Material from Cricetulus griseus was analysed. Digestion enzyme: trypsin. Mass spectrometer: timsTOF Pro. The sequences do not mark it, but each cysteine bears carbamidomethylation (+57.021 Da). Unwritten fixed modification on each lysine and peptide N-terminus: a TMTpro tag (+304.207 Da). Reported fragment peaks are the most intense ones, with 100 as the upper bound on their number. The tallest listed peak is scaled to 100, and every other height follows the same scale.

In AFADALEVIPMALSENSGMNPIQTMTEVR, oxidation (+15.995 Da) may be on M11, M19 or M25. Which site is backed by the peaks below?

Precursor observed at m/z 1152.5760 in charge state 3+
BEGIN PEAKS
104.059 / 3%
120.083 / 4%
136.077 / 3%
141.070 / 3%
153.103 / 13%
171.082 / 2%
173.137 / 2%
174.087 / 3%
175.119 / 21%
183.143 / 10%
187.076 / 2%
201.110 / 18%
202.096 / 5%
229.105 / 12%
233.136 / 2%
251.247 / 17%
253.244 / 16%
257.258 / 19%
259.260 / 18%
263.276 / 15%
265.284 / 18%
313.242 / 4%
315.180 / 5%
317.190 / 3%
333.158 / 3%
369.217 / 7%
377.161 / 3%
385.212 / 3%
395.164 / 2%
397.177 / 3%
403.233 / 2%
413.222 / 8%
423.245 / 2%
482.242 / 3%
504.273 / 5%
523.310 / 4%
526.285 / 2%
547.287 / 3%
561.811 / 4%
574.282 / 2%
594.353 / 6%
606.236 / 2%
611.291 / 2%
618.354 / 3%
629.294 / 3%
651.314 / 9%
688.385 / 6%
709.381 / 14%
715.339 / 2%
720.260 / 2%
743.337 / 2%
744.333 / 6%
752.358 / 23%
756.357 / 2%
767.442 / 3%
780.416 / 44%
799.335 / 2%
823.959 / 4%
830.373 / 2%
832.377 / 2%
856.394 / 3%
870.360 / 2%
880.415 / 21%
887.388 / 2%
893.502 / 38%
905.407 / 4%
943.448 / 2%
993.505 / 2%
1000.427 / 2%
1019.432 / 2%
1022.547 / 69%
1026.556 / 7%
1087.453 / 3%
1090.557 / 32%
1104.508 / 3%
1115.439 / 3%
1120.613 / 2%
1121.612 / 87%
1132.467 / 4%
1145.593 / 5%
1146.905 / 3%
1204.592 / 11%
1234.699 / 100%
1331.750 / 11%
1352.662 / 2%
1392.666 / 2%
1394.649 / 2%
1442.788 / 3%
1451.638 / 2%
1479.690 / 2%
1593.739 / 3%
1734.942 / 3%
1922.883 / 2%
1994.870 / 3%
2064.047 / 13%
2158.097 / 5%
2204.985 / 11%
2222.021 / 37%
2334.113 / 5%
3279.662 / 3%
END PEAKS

M25 fits y6 at 752.358, y7 at 880.415 and y9 at 1090.557; the alternative, M19, fails to. The modification must be on M25, not on M11, to fit y6 at 752.358, y7 at 880.415 and y9 at 1090.557. M25 carries the modification: AFADALEVIPMALSENSGMNPIQTM[Oxidation]TEVR.

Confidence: confident
Peaks accounted for: 175.119 y1 +R | 403.233 y3 +EV | 504.273 y4 +T | 651.314 y5 +M[Oxidation] | 752.358 y6 +T | 880.415 y7 +Q | 993.505 y8 +I | 1090.557 y9 +P | 1204.592 y10 +N | 1392.666 y12 +GM | 1479.690 y13 +S | 1593.739 y14 +N | 905.407 y16(2+) +SE | 1922.883 y17 +L | 2222.021 y20 +PMA | 523.310 b2 +AF | 594.353 b3 +A | 709.381 b4 +D | 780.416 b5 +A | 893.502 b6 +L | 1022.547 b7 +E | 1121.612 b8 +V | 1234.699 b9 +I | 1331.750 b10 +P | 2064.047 b17 | 385.212 y3-18 | 1026.556 y9-64 | 2204.985 y20-17 | 1146.905 prec-17(3+) | 413.222 int. IPMA | 629.294 int. PMALSE | 120.083 Imm-F